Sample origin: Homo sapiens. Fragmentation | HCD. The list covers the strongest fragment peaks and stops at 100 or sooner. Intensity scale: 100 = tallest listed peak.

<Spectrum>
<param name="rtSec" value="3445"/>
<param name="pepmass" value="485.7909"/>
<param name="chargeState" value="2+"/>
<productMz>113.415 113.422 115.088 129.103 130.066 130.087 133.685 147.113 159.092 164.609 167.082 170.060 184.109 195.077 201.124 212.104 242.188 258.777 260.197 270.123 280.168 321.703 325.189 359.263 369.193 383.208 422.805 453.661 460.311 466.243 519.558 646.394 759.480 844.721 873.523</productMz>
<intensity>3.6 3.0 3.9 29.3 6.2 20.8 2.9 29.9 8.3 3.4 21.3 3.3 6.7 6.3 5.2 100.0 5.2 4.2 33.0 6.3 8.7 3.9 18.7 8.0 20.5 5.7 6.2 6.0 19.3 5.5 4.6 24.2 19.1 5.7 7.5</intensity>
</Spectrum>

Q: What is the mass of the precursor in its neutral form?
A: First m/z − 1.00728, then × 2: 969.567 Da.

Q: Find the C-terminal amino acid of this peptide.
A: K, lysine.

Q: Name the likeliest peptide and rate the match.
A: PNIWTVLK
Confidence in the match: 0.99

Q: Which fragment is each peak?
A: b2 = 212.104, y2 = 260.197, y1 = 147.113, y1-H2O = 129.103, y5 = 646.394, y1-NH3 = 130.087, y4 = 460.311, y6 = 759.480, b3 = 325.189, Imm-W = 159.092, y3 = 359.263, y7 = 873.523, a2 = 184.109, b2-NH3 = 195.077, y2-H2O = 242.188, internal TV = 201.124